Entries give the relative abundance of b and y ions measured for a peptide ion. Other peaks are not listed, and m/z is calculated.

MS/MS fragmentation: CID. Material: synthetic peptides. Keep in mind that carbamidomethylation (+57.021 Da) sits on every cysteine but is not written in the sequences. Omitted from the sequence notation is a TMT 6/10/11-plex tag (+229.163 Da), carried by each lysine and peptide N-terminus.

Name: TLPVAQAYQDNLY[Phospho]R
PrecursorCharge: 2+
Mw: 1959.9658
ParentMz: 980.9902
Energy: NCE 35
data:
- [331.2179, 0.240, "b1+"]
- [418.1486, 0.040, "y2+"]
- [444.3019, 0.690, "b2+"]
- [531.2327, 0.040, "y3+"]
- [541.3547, 0.050, "b3+"]
- [640.4232, 0.220, "b4+"]
- [645.2756, 0.710, "y4+"]
- [710.8165, 0.020, "y11++"]
- [711.4603, 0.150, "b5+"]
- [759.3428, 0.070, "y12++"]
- [760.3026, 0.130, "y5+"]
- [815.8849, 0.040, "y13++"]
- [839.5188, 0.280, "b6+"]
- [888.3611, 0.020, "y6+"]
- [910.5559, 0.250, "b7+"]
- [1051.4244, 0.180, "y7+"]
- [1073.6193, 0.160, "b8+"]
- [1122.4615, 0.220, "y8+"]
- [1201.6779, 0.130, "b9+"]
- [1316.7048, 0.710, "b10+"]
- [1321.5573, 0.270, "y10+"]
- [1420.6256, 0.170, "y11+"]
- [1430.7477, 0.050, "b11+"]
- [1517.6785, 1.000, "y12+"]
- [1543.8318, 0.060, "b12+"]
- [1630.7625, 0.080, "y13+"]
- [1786.8615, 0.080, "b13+"]

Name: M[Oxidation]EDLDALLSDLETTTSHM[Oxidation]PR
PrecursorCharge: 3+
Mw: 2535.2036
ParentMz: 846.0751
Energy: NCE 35
data:
- [272.1717, 0.200, "y2+"]
- [419.2071, 0.200, "y3+"]
- [473.7242, 0.200, "y8++"]
- [556.2661, 0.300, "y4+"]
- [594.7875, 0.300, "y10++"]
- [621.2751, 0.200, "b3+"]
- [643.2980, 0.400, "y5+"]
- [652.3010, 0.100, "y11++"]
- [695.8170, 0.200, "y12++"]
- [744.3458, 0.500, "y6+"]
- [752.3590, 0.200, "y13++"]
- [808.9011, 0.300, "y14++"]
- [901.9331, 0.100, "y16++"]
- [920.4233, 1.000, "b6+"]
- [946.4411, 0.700, "y8+"]
- [958.4751, 0.100, "y17++"]
- [1033.5073, 1.000, "b7+"]
- [1059.5092, 0.300, "b17++"]
- [1075.4836, 0.600, "y9+"]
- [1080.5099, 0.200, "y19++"]
- [1133.0269, 0.700, "b18++"]
- [1146.5914, 0.500, "b8+"]
- [1181.5532, 0.100, "b19++"]
- [1188.5677, 0.400, "y10+"]
- [1233.6234, 0.100, "b9+"]
- [1303.5947, 0.200, "y11+"]
- [1348.6504, 0.400, "b10+"]
- [1390.6267, 0.400, "y12+"]
- [1590.7770, 0.100, "b12+"]

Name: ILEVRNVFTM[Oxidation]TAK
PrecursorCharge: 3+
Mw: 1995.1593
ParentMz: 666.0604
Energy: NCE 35
data:
- [343.2543, 0.167, "b1+"]
- [376.2757, 0.167, "y1+"]
- [447.3128, 0.333, "y2+"]
- [548.3605, 0.167, "y3+"]
- [585.3809, 1.000, "b3+"]
- [706.4001, 0.833, "y10++"]
- [796.4436, 0.167, "y5+"]
- [827.4634, 0.500, "y12++"]